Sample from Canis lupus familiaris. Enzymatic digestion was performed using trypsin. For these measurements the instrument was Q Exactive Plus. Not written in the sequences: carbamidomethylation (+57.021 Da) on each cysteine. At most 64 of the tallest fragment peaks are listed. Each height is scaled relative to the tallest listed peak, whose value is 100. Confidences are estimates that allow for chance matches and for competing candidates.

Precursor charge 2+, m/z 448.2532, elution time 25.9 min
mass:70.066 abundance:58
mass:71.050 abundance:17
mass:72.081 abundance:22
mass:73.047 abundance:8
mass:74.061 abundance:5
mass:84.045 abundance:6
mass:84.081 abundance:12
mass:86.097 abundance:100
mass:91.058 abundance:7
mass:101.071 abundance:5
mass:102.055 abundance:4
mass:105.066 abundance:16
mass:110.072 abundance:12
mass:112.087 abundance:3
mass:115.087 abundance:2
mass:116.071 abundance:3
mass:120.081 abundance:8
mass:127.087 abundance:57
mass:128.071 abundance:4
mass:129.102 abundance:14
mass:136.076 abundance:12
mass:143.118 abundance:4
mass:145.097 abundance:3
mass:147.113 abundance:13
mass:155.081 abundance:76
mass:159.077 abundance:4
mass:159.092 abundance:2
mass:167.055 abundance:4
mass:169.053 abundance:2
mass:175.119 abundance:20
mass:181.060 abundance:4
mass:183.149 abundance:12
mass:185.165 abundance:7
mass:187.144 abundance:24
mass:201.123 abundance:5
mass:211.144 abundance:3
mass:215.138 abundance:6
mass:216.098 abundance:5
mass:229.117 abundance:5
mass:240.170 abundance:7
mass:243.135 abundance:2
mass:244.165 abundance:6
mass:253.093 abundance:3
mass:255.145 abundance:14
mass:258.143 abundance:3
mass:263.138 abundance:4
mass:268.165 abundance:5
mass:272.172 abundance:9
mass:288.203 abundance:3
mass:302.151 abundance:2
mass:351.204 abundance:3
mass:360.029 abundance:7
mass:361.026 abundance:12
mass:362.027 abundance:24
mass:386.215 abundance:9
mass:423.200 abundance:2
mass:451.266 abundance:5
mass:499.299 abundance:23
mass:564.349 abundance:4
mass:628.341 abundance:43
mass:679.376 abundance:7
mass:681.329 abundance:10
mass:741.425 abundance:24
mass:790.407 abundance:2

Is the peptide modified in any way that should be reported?
No, none to report.

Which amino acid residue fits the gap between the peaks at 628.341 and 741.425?
Peak-to-peak difference 113.084; matches leucine or isoleucine (L/I), residue mass 113.084.

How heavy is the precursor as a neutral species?
894.492 Da, where the mass equals 2 times (m/z − 1.00728).

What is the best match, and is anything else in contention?
GPIEINPR 99%

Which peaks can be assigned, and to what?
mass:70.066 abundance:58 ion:imm(P)
mass:71.050 abundance:17 ion:?
mass:72.081 abundance:22 ion:?
mass:73.047 abundance:8 ion:?
mass:74.061 abundance:5 ion:?
mass:84.045 abundance:6 ion:imm(E-H2O)
mass:84.081 abundance:12 ion:?
mass:86.097 abundance:100 ion:imm(L/I)
mass:91.058 abundance:7 ion:?
mass:101.071 abundance:5 ion:?
mass:102.055 abundance:4 ion:imm(E)
mass:105.066 abundance:16 ion:?
mass:110.072 abundance:12 ion:?
mass:112.087 abundance:3 ion:imm(R-NH3)
mass:115.087 abundance:2 ion:?
mass:116.071 abundance:3 ion:?
mass:120.081 abundance:8 ion:?
mass:127.087 abundance:57 ion:a2
mass:128.071 abundance:4 ion:?
mass:129.102 abundance:14 ion:?
mass:136.076 abundance:12 ion:?
mass:143.118 abundance:4 ion:?
mass:145.097 abundance:3 ion:?
mass:147.113 abundance:13 ion:?
mass:155.081 abundance:76 ion:b2
mass:159.077 abundance:4 ion:?
mass:159.092 abundance:2 ion:?
mass:167.055 abundance:4 ion:?
mass:169.053 abundance:2 ion:?
mass:175.119 abundance:20 ion:y1
mass:181.060 abundance:4 ion:?
mass:183.149 abundance:12 ion:PI-CO internal
mass:185.165 abundance:7 ion:?
mass:187.144 abundance:24 ion:?
mass:201.123 abundance:5 ion:?
mass:211.144 abundance:3 ion:PI internal
mass:215.138 abundance:6 ion:IE-CO internal
mass:216.098 abundance:5 ion:?
mass:229.117 abundance:5 ion:?
mass:240.170 abundance:7 ion:a3
mass:243.135 abundance:2 ion:IE internal
mass:244.165 abundance:6 ion:?
mass:253.093 abundance:3 ion:?
mass:255.145 abundance:14 ion:y2-NH3
mass:258.143 abundance:3 ion:?
mass:263.138 abundance:4 ion:?
mass:268.165 abundance:5 ion:b3
mass:272.172 abundance:9 ion:y2
mass:288.203 abundance:3 ion:?
mass:302.151 abundance:2 ion:?
mass:351.204 abundance:3 ion:?
mass:360.029 abundance:7 ion:?
mass:361.026 abundance:12 ion:?
mass:362.027 abundance:24 ion:?
mass:386.215 abundance:9 ion:y3
mass:423.200 abundance:2 ion:?
mass:451.266 abundance:5 ion:?
mass:499.299 abundance:23 ion:y4
mass:564.349 abundance:4 ion:?
mass:628.341 abundance:43 ion:y5
mass:679.376 abundance:7 ion:?
mass:681.329 abundance:10 ion:?
mass:741.425 abundance:24 ion:y6
mass:790.407 abundance:2 ion:?

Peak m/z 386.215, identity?
m/z 386.215 is due to y3, that is, the last 3 residues (NPR), charge 1+.

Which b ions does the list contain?
b2 and b3.

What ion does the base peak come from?
Ion imm(L/I) is the peak at m/z 86.097: the immonium ion of leucine or isoleucine.

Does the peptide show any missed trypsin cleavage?
It has none.